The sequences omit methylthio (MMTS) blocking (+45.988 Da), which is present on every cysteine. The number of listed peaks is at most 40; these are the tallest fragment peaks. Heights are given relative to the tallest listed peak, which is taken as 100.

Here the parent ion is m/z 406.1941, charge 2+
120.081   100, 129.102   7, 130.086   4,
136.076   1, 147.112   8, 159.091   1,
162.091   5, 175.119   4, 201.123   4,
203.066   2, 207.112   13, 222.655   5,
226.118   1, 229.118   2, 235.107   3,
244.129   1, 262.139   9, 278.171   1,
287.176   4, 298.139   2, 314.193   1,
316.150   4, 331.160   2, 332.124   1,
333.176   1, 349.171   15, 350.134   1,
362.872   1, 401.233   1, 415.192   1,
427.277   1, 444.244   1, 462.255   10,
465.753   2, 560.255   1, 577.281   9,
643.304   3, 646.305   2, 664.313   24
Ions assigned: 120.081 -> imm F; 129.102 -> y1-H2O; 130.086 -> y1-NH3; 147.112 -> y1; 201.123 -> internal LS; 203.066 -> internal SD; 207.112 -> a2; 229.118 -> internal DL; 235.107 -> b2; 244.129 -> y2-H2O; 262.139 -> y2; 298.139 -> internal SDL-H2O; 316.150 -> internal SDL; 331.160 -> y3-H2O; 332.124 -> b3-H2O; 349.171 -> y3; 350.134 -> b3; 444.244 -> y4-H2O; 462.255 -> y4; 560.255 -> y5-NH3; 577.281 -> y5; 646.305 -> y6-H2O; 664.313 -> y6
Candidate: FSDLSDK (almost certain)
Mods: none | Formula: C35H54N8O14 | Theoretical neutral mass: 810.3759 Da | Share of listed intensity explained: 86% | Backbone bonds with an ion: 6 of 6 | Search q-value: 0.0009 | Protein: Zinc-ribbon domain-containing protein (Mp_1g20340, A0AAF6AS88)

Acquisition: Biological source: Marchantia polymorpha. Protease: trypsin. These are HCD spectra acquired on Orbitrap Exploris 480.